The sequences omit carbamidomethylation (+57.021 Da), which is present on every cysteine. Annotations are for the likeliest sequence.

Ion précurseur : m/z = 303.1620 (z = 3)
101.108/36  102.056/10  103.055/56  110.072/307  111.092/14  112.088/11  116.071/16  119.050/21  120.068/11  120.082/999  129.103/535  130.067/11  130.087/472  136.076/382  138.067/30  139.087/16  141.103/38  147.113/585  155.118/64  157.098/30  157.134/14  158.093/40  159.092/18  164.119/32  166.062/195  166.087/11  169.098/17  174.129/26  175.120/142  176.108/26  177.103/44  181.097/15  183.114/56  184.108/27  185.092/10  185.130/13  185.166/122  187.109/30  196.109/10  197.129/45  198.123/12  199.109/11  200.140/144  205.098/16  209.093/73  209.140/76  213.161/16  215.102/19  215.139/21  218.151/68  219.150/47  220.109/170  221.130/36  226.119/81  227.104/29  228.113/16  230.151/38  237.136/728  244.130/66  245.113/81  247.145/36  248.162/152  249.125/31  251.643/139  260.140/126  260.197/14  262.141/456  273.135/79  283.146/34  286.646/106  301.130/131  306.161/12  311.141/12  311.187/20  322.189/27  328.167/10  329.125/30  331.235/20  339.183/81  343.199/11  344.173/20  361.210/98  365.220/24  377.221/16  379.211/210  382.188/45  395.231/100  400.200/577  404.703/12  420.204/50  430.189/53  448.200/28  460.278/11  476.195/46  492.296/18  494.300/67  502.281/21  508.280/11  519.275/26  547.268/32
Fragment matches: 147.113: y1, 262.141: y2, 361.210: y3, 508.280: y4, 404.703: y6(2+), 237.136: b2, 400.200: b3, 547.268: b4, 129.103: y1-H2O, 130.087: y1-NH3, 244.130: y2-H2O, 245.113: y2-NH3, 343.199: y3-H2O, 382.188: b3-H2O, 209.140: a2, 519.275: a4, 187.109: internal-VD-CO, 215.102: internal-VD, 219.150: internal-FV-CO, 247.145: internal-FV, 273.135: internal-HY-CO, 283.146: internal-YF-CO, 301.130: internal-HY, 311.141: internal-YF, 448.200: internal-HYF, 101.108: Imm-K, 110.072: Imm-H, 120.082: Imm-F, 136.076: Imm-Y
First choice: VHYFVDK - 99%
Theoretical neutral mass: 906.4600 Da
Bonds covered: 6 of 6
Protein's organism: Candida albicans
Observed mass: 906.464 Da
Order taken from the database: none

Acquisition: Derived from Candida albicans. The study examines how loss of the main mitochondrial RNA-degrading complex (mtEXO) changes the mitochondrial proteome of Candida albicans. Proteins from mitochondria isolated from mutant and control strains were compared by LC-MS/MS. Recorded for this sample: material: isolated mitochondria; extract: FASP trypsin digest. The digest was prepared with trypsin. Fragmentation was carried out by HCD, with LTQ Orbitrap Elite as the instrument.